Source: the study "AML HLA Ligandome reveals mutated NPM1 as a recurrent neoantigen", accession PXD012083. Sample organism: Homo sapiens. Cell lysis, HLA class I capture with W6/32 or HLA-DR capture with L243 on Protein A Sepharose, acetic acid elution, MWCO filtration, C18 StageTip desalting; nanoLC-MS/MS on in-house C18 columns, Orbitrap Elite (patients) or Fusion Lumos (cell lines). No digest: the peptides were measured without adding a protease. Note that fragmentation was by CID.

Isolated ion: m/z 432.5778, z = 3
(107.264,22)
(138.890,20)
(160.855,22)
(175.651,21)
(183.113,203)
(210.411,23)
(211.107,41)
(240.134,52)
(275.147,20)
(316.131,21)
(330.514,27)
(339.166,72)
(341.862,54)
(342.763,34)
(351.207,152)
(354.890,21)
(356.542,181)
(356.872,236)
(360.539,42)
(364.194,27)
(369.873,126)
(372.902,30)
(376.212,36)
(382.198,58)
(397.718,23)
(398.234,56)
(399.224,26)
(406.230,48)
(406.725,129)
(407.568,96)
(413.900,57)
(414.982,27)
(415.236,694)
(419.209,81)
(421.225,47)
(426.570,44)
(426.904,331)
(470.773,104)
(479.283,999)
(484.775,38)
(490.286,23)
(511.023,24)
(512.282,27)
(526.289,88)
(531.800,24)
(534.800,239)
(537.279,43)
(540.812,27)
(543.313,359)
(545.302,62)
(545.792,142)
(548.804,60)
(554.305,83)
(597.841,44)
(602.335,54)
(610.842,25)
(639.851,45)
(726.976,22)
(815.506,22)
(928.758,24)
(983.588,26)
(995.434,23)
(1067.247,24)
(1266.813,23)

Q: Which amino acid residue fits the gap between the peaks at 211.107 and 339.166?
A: The spacing of 128.059 matches glutamine (Q), whose residue mass is 128.059.

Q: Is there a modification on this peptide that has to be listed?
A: Yes. To report: cyclisation to pyroglutamate on the N-terminus.

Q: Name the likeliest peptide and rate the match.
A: (-17.03)-QVQKQRARELG
Certainty: high, 99%

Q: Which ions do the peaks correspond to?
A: 479.283 y8 2+ | 415.236 y7 2+ | 543.313 y9 2+ | 426.904 precursor-NH3 3+ | 534.800 y9-NH3 2+ | 183.113 a2 | 351.207 y6 2+ | 545.792 b9-NH3 2+ | 406.725 y7-NH3 2+ | 470.773 y8-NH3 2+ | 554.305 b9 2+ | 339.166 b3 | 545.302 y5 | 602.335 b10-NH3 2+ | 406.230 y7-H2O 2+ | 426.570 precursor-H2O 3+ | 211.107 b2 | 376.212 b6 2+ | 610.842 b10 2+

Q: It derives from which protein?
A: Calpain-1 catalytic subunit (CAPN1, P07384), residues 17 to 27.

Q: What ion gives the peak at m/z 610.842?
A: What appears at m/z 610.842 is b10 2+, namely the first 10 residues (QVQKQRAREL), charge 2+.

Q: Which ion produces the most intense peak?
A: m/z: 479.283 | Ion: y8 2+ | Description: the last 8 residues (KQRARELG), charge 2+